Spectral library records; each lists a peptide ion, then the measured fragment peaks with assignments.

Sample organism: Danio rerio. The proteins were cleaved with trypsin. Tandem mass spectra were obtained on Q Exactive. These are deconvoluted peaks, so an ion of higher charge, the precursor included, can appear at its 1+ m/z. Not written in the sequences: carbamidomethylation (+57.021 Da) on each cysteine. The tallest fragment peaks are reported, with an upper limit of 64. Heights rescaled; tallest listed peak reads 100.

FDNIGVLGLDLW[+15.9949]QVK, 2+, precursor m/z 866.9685
[101.071,7%] immonium Q
[120.081,83%] immonium F
[129.102,8%] y1-H2O
[130.087,9%] y1-NH3
[136.075,20%]
[147.112,20%] y1
[159.091,9%] immonium W
[175.087,21%]
[183.113,7%]
[200.139,31%] int(NI-CO)
[203.102,10%]
[217.099,5%]
[217.118,12%]
[228.135,17%] int(NI)
[229.118,5%] int(LD)
[230.078,11%] int(DN)
[230.114,11%]
[235.107,17%] a2
[246.180,6%] y2
[263.102,48%] b2
[285.157,8%] int(NIG)
[286.139,8%] int(GLD)
[327.202,5%] int(GVLG)
[331.138,20%] int(W[+15.9949]Q)
[343.162,7%] int(DNI)
[356.229,8%] y3-H2O
[357.213,13%] y3-NH3
[359.136,8%] b3-H2O
[374.241,15%] y3
[377.145,86%] b3
[383.156,11%]
[399.224,7%] int(LGLD)
[400.184,10%] int(DNIG)
[427.198,10%]
[431.192,12%] int(DLW[+15.9949])
[444.219,6%] int(LW[+15.9949]Q)
[445.207,13%]
[462.237,25%] a4
[482.226,5%]
[490.227,9%] b4
[499.252,6%]
[502.226,6%]
[530.221,7%] b5-NH3
[544.273,8%] int(LDLW[+15.9949])
[576.311,23%] y4
[583.281,6%]
[601.297,24%]
[618.321,9%] a6
[629.292,13%] b6-NH3
[646.311,9%] b6
[689.397,25%] y5
[734.371,6%]
[735.361,8%]
[742.371,5%] b7-NH3
[804.421,26%] y6
[828.421,5%]
[917.505,7%] y7
[941.504,5%]
[974.529,99%] y8
[1087.614,100%] y9
[1098.602,6%]
[1186.677,19%] y10
[1243.702,95%] y11
[1356.745,8%]
Posterior probability: 0.90

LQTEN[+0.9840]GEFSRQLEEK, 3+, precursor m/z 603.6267
[101.071,6%] immonium Q
[102.055,19%] immonium E
[110.072,7%]
[120.066,7%]
[120.081,10%] immonium F
[129.103,28%] y1-H2O
[130.086,16%] y1-NH3
[131.118,54%]
[136.075,7%]
[138.055,7%]
[140.070,6%]
[147.113,26%] y1
[159.091,6%]
[173.092,5%]
[173.128,22%]
[185.092,6%]
[185.165,5%]
[187.144,8%]
[197.129,16%]
[200.140,5%]
[201.123,16%]
[203.102,20%] y3++
[208.097,10%]
[215.139,27%] int(LE-CO)
[225.123,41%] b2-NH3
[230.114,4%] int(QT)
[231.098,7%] int(TE)
[233.149,5%]
[234.145,5%]
[240.133,7%]
[242.150,33%] b2
[243.133,27%] int(LE)
[258.145,18%] y2-H2O
[268.164,4%]
[276.156,19%] y2
[326.170,15%] b3-NH3
[344.181,4%]
[354.166,19%] int(LEE-H2O)
[372.177,34%] int(LEE)
[387.187,6%] y3-H2O
[405.199,4%] y3
[468.723,4%]
[646.814,4%]
[670.814,4%]
[793.404,6%]
[840.875,5%]
[889.473,5%] y7
[987.564,4%]
[993.499,12%]
[1036.539,12%] y8
[1062.479,5%]
[1094.532,7%]
[1222.603,62%] y10
[1293.570,4%]
[1319.608,7%]
[1337.618,11%]
[1337.632,68%] y11
[1448.662,8%] y12-H2O
[1466.669,21%] y12
[1549.700,7%] y13-H2O
[1567.720,100%] y13
[1660.734,5%]
[1660.750,14%]
[1677.768,21%] y14-H2O
Posterior probability: 0.95

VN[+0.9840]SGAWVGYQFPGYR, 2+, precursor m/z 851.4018
[101.071,2%] immonium Q
[110.072,2%]
[120.081,10%] immonium F
[129.102,4%]
[131.118,3%]
[136.076,9%] immonium Y
[147.113,3%]
[157.061,3%]
[159.092,12%] immonium W
[169.097,2%]
[175.071,2%] int(N[+0.9840]S-CO)
[175.119,8%] y1
[203.066,2%] int(N[+0.9840]S)
[215.102,3%] b2
[216.097,3%] int(SGA)
[228.134,3%]
[242.077,4%] int(N[+0.9840]SG-H2O)
[258.165,3%]
[260.087,5%] int(N[+0.9840]SG)
[274.121,7%]
[285.120,3%]
[286.155,3%] int(WV)
[303.129,6%]
[313.115,5%]
[315.145,5%] int(GAW)
[331.125,19%] int(N[+0.9840]SGA)
[341.146,2%] b4-H2O
[346.176,2%]
[359.155,2%] b4
[384.188,2%]
[385.169,5%]
[402.199,6%] a5
[412.184,2%] b5-H2O
[414.212,2%] int(GAWV)
[430.194,5%] b5
[437.184,2%]
[471.200,2%]
[475.230,10%] y4-NH3
[489.210,4%]
[492.256,22%] y4
[499.196,2%]
[517.203,12%]
[571.253,3%]
[588.276,9%] a6
[598.264,3%] b6-H2O
[616.273,13%] b6
[639.325,13%] y5
[687.342,2%] a7
[697.327,2%] b7-H2O
[715.336,4%] b7
[737.364,4%]
[767.383,10%] y6
[808.406,5%]
[879.433,4%]
[930.450,11%] y7
[970.441,2%] y8-NH3
[980.479,3%]
[987.466,100%] y8
[1051.521,2%]
[1086.536,55%] y9
[1272.614,36%] y10
[1343.654,6%] y11
[1400.678,5%] y12
[1487.692,2%]
Posterior probability: 0.98

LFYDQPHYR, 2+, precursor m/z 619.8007
[101.071,13%] immonium Q
[102.055,8%]
[110.071,17%] immonium H
[120.081,92%] immonium F
[129.066,6%]
[129.102,16%]
[130.086,4%]
[131.118,6%]
[136.076,52%] immonium Y
[147.113,10%]
[157.097,3%]
[166.061,3%]
[169.061,5%]
[171.149,6%]
[172.054,5%]
[173.092,3%]
[173.127,4%]
[175.119,25%] y1
[183.113,3%]
[184.071,3%]
[186.087,4%]
[197.128,3%]
[200.048,6%]
[201.086,4%]
[204.134,3%]
[215.138,5%]
[225.124,3%]
[229.094,5%]
[233.094,3%]
[233.165,89%] a2
[235.118,7%] int(PH)
[240.097,3%]
[241.080,4%]
[242.149,4%]
[243.134,5%]
[261.160,37%] b2
[279.097,8%] int(YD)
[283.145,12%] int(FY-CO)
[287.081,4%]
[296.123,6%]
[311.140,3%] int(FY)
[338.181,14%] y2
[341.675,6%]
[407.154,7%] int(YDQ)
[408.194,4%] y6++
[426.164,3%] int(FYD)
[458.211,4%] y3-NH3
[475.239,7%] y3
[512.259,3%]
[539.249,4%] b4
[555.266,6%] y4-NH3
[563.265,4%]
[572.293,81%] y4
[682.333,8%]
[683.327,30%] y5-NH3
[697.278,3%]
[700.352,55%] y5
[796.342,3%]
[815.377,41%] y6
[896.422,4%]
[961.416,4%] y7-NH3
[978.441,100%] y7
[1042.449,4%]
[1125.498,17%]
Posterior probability: 0.99